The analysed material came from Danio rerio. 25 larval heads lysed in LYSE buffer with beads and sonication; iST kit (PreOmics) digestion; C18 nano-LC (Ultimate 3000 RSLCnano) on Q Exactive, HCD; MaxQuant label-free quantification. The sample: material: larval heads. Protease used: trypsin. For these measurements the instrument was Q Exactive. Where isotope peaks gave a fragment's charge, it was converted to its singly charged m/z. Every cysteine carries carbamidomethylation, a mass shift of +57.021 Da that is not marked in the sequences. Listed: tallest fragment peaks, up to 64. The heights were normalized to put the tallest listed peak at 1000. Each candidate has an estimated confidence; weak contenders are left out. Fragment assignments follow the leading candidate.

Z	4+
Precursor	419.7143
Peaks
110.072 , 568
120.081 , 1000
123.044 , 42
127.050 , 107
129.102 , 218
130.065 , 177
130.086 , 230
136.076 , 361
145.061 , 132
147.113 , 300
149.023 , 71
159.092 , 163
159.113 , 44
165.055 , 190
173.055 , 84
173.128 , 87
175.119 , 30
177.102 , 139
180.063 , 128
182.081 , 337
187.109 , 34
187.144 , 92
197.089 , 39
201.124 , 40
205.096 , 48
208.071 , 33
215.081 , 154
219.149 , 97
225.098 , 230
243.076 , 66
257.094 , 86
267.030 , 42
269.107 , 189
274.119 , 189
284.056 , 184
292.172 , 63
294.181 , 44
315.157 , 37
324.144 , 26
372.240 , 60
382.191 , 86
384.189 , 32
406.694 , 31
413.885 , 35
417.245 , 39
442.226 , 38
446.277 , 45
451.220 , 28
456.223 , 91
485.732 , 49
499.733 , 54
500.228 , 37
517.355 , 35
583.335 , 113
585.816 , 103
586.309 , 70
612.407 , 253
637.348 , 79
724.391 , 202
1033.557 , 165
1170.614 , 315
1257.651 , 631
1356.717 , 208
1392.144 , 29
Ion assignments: y1 +K = 147.113, y3 +WI = 446.277, y4 +H = 583.335, y4++ = 292.172, y6++ +LH = 417.245, y8 +AE = 1033.557, y9 +H = 1170.614, y9++ = 585.816, y10 +S = 1257.651, y11 +V = 1356.717, b2 +DG = 173.055, y1-H2O = 129.102, y1-NH3 = 130.086, a2 = 145.061, internal VS-CO = 159.113, internal GF-CO = 177.102, internal VS = 187.109, internal GF = 205.096, internal SH = 225.098, internal HW = 324.144, Imm-H = 110.072, Imm-F = 120.081, Imm-W = 159.092
Assignment: DGFVSHAELHHWIK
Estimated confidence: very strong, 99%
Formula: C78H110N22O20 | Precursor mass error: +0.8 ppm | Intensity explained: 55% | Bonds covered: 9 of 13 | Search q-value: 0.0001 | From protein: Reticulocalbin 3, EF-hand calcium binding domain (rcn3, Q6IQR6) | Location: 83-96 | Precursor neutral mass: 1674.828 Da